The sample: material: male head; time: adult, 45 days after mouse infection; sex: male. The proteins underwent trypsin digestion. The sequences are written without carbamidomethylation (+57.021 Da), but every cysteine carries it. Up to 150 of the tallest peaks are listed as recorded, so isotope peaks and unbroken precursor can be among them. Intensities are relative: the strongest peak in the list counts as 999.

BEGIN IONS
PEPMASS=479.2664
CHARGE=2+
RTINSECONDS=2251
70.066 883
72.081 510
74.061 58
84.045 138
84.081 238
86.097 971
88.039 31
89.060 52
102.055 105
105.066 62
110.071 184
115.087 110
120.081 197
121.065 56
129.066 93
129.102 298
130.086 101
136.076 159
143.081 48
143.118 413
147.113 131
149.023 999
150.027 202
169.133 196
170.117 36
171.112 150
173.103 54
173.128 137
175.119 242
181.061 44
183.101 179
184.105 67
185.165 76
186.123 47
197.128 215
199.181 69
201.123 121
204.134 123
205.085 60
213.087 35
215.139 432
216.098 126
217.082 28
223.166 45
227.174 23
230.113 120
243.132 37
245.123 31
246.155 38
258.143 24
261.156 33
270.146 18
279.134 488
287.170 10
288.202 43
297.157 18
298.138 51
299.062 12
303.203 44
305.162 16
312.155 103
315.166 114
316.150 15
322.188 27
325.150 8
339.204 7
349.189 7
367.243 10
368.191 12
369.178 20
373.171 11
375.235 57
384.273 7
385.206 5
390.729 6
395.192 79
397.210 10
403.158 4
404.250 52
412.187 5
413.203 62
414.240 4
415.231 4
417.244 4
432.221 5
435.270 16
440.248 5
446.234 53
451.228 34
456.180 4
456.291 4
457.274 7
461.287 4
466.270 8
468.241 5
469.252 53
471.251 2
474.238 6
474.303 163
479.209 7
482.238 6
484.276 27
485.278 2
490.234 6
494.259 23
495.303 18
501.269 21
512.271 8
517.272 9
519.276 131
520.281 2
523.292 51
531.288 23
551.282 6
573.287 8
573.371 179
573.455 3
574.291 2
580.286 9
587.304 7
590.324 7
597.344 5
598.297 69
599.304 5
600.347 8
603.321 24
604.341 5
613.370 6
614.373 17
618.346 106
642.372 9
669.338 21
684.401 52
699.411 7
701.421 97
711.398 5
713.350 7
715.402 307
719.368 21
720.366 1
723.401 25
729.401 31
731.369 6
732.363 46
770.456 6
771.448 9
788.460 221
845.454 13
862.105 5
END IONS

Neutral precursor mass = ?
956.518 Da, where the mass equals 2 times (m/z − 1.00728).

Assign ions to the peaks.
70.066 (immonium P) | 72.081 (immonium V) | 74.061 (immonium T) | 84.045 (immonium E-18) | 84.081 (immonium K-17) | 86.097 (immonium L/I) | 88.039 (immonium D) | 102.055 (a1) | 129.102 (y1-18) | 130.086 (y1-17) | 147.113 (y1) | 186.123 (y2-18) | 204.134 (y2) | 215.139 (a2) | 243.132 (b2) | 298.138 (internal VDT-18) | 303.203 (y3) | 312.155 (internal PVD) | 316.150 (internal VDT) | 373.171 (internal DTVG) | 404.250 (y4) | 413.203 (internal PVDT) | 501.269 (y5-18) | 512.271 (internal PVDTV) | 519.276 (y5) | 520.281 (y5 M+1) | 618.346 (y6) | 715.402 (y7)

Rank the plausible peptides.
EIPVDTVGK
Chance of being right: 0.99
Other possibilities: nothing close
Apparently also in the isolation window: AVSQVVLSR, 2+, precursor 479.79. Ions: 171.112 (b2) | 175.119 (y1) | 258.143 (b3) | 375.235 (y3) | 474.303 (y4) | 573.371 (y5) | 788.460 (y7)